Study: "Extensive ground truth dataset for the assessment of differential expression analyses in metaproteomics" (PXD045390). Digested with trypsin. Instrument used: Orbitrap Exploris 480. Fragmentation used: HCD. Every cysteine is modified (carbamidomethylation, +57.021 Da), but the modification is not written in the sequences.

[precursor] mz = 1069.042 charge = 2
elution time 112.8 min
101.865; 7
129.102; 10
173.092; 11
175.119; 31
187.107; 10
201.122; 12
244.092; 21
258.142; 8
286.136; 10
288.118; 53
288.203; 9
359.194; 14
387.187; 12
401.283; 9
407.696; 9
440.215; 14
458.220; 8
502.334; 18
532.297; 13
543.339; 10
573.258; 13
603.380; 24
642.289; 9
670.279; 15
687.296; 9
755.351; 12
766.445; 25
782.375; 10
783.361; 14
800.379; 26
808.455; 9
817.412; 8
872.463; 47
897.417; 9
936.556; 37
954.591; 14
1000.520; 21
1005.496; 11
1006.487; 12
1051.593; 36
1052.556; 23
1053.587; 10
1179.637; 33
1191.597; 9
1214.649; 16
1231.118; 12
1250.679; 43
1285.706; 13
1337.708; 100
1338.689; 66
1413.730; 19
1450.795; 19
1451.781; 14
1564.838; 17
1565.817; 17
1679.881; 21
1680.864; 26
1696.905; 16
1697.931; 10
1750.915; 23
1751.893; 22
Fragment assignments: [(175.119, "y1"), (288.203, "y2"), (401.283, "y3"), (502.334, "y4"), (603.380, "y5"), (766.445, "y6"), (936.556, "y8"), (1051.593, "y9"), (1179.637, "y10"), (1250.679, "y11"), (1337.708, "y12"), (1450.795, "y13"), (1564.838, "y14"), (1679.881, "y15"), (1750.915, "y16"), (173.092, "b2"), (288.118, "b3"), (387.187, "b4"), (458.220, "b5"), (573.258, "b6"), (687.296, "b7"), (800.379, "b8"), (440.215, "b5-18"), (670.279, "b7-17"), (782.375, "b8-18"), (783.361, "b8-17"), (359.194, "a4"), (201.122, "LS internal"), (244.092, "QN[Deamidated] internal")]
Proposed sequence: TADVADNLSAQN[Deamidated]GLYTTLIR
Conf.: high
Molecular formula: C91H149N25O34; Bonds covered: 17 of 19; Residues whose order the peaks leave open: T1-A2, G13-L14